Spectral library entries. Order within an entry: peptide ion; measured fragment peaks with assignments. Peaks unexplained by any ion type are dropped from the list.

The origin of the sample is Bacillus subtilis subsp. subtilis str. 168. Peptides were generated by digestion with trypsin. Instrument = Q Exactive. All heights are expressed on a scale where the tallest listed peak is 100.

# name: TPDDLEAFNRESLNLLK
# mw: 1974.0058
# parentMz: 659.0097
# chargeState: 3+
#m/z, intensité, attribution
120.081, 46, immonium F
129.102, 67, y1-H2O
130.087, 78, y1-NH3
147.113, 100, y1
171.113, 65, a2
199.108, 35, b2
242.186, 13, y2-H2O
260.198, 52, y2
314.133, 12, b3
328.114, 46, PDD internal
344.144, 11, DDL internal
429.161, 20, b4
441.196, 9, PDDL internal
570.237, 9, PDDLE internal
617.355, 11, y10^2+
625.323, 28, y16^3+
801.882, 11, b14^2+
831.444, 29, y14^2+
1304.733, 16, y11
1433.773, 34, y12
1546.851, 28, y13
1776.916, 94, y15
1873.977, 16, y16
Confidence: 0.99

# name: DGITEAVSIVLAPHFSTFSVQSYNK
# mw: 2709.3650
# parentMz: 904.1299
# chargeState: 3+
#m/z, intensité, attribution
129.103, 13, y1-H2O
130.086, 7, y1-NH3
147.113, 15, y1
173.056, 7, b2
203.103, 6, TE-CO internal
215.139, 7, IT internal
231.098, 18, TE internal
235.119, 15, PH internal
258.145, 18, a3
261.156, 15, y2
286.140, 23, b3
300.155, 7, EAV internal
300.191, 12, VSI internal
302.135, 24, TEA internal
369.177, 18, b4-H2O
387.187, 17, b4
498.220, 8, b5-H2O
511.253, 14, y4
559.270, 6, a6
569.252, 12, b6-H2O
587.268, 11, b6
1307.630, 14, y11
1444.687, 21, y12
1541.740, 100, y13
1612.784, 31, y14
1725.856, 19, y15
1824.930, 18, y16
1938.015, 9, y17
2025.047, 34, y18
2195.149, 19, y20
Confidence: 0.99